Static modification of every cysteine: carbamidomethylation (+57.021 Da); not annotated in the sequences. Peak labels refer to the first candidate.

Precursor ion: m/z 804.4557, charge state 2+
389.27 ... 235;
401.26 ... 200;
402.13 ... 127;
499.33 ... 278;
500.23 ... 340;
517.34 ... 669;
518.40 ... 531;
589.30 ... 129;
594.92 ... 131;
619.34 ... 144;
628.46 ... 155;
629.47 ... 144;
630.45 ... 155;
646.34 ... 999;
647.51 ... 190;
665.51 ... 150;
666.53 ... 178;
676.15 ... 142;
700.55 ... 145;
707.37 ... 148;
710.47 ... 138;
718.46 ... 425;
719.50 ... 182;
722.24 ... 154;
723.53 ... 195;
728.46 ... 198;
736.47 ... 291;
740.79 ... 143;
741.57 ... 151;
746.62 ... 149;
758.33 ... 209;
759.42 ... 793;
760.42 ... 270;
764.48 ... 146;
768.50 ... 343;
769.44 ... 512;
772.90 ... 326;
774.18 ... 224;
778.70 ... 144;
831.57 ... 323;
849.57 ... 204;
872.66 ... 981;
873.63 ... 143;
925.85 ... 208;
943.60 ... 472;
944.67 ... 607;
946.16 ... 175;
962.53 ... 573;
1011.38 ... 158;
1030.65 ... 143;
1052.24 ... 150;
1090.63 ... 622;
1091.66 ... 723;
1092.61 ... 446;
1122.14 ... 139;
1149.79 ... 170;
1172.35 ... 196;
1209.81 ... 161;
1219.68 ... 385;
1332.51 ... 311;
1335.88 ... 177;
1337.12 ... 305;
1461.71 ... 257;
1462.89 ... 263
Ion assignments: y3 at 389.27, y4 at 517.34, y5 at 646.34, y6 at 759.42, y7 at 872.66, y8 at 943.60, y9 at 1090.63, b6 at 665.51, b7 at 736.47, b8 at 849.57, b9 at 962.53, b10 at 1091.66, b11 at 1219.68, b13 at 1461.71, y4-H2O at 499.33, y5-H2O at 628.46, b4-H2O at 401.26, y12 2+ or b7-H2O at 718.46, y5 iso1 at 647.51, y6 iso1 at 760.42, y7 iso1 at 873.63, b10 iso1 at 1092.61, b13 iso1 at 1462.89
Best hit: TAVFVFALLEQIEK (secure, 99%)
PTMs: none
Formula: C77H122N16O21
Theoretical neutral mass: 1606.8970 Da
Precursor error: -0.1 ppm
Backbone bonds with an ion: 8 of 13
Measured neutral mass: 1606.897 Da
Order not shown by the fragments: T1-V5, I12-E13

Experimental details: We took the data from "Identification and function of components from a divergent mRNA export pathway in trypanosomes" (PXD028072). Material from Trypanosoma cruzi Dm28c was analysed. Sample details: strain: Dm28c; treatment: pull-down bait TcSub2. Proteins were digested with trypsin. MS used: LTQ Orbitrap XL ETD. Fragment masses are of low resolution, good to about 0.5 m/z.